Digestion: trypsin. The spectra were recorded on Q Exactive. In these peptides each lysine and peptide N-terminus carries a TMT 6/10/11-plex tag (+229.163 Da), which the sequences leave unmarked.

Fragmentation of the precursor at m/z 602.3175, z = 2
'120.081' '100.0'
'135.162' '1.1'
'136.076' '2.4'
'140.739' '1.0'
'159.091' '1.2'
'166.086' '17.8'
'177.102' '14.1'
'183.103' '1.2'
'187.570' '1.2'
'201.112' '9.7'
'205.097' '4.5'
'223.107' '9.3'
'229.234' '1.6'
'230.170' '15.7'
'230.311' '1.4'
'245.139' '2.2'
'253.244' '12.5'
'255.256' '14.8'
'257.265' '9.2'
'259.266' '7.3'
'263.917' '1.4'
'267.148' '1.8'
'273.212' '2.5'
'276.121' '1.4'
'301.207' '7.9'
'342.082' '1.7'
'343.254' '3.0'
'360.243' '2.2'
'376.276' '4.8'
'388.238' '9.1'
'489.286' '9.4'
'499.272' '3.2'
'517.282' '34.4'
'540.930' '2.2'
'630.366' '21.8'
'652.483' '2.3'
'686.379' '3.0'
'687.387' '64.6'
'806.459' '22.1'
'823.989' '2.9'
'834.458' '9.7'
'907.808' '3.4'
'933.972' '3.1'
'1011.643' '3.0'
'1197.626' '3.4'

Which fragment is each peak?
* 166.086 = y1
* 223.107 = y2
* 301.207 = b1
* 388.238 = b2
* 517.282 = b3
* 630.366 = b4
* 687.387 = b5
* 834.458 = b6
* 205.097 = y2-H2O
* 499.272 = b3-H2O
* 273.212 = a1
* 360.243 = a2
* 489.286 = a3
* 806.459 = a6
* 120.081 = immonium F
* 230.170 = intact tag

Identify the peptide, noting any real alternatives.
ASELGFFGF
Assignment confidence: 99%
Other possibilities: n/a

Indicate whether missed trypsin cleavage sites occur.
Zero.

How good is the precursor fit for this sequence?
Calculated m/z: 602.3160; error: +2.5 ppm.